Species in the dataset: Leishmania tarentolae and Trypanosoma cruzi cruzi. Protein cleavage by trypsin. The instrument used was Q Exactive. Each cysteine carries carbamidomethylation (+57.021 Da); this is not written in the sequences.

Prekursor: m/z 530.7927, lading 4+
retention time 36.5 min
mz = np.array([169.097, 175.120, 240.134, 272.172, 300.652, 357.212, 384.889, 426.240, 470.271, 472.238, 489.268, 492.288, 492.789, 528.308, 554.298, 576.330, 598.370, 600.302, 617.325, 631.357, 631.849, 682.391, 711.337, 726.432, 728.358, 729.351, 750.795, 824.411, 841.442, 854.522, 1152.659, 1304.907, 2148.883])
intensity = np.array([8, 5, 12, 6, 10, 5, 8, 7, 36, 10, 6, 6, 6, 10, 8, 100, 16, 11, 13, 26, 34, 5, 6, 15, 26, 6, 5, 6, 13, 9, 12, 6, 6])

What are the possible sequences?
{"KEVDQQLQPAEKQKPTPR": "almost certain, 99%"}

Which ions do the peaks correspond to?
169.10 (internal-PA), 175.12 (y1), 240.13 (b2-H2O), 272.17 (y2), 300.65 (b5++), 357.21 (b3), 470.27 (y4), 472.24 (b4), 492.29 (y8++), 492.79 (y8++ 13C), 576.33 (y10++), 598.37 (y5), 600.30 (b5), 631.36 (y11-H2O++), 631.85 (y11-NH3++), 682.39 (internal-PAEKQK), 711.34 (b6-NH3), 726.43 (y6), 728.36 (b6), 824.41 (b7-NH3), 841.44 (b7), 854.52 (y7)